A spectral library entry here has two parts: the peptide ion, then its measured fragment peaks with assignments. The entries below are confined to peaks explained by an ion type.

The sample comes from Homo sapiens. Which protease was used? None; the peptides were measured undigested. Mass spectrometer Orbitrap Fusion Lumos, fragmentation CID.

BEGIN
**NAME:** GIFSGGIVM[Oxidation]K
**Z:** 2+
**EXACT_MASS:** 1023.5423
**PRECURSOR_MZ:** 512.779
405.214		19 <b4>,
418.721		25 <y8-H2O(2+)>,
427.726		100 <y8(2+)>,
563.321		24 <y5>,
620.345		48 <y6>,
707.378		58 <y7>,
854.447		67 <y8>,
878.444		21 <b9>
END
Chance of being right: 99%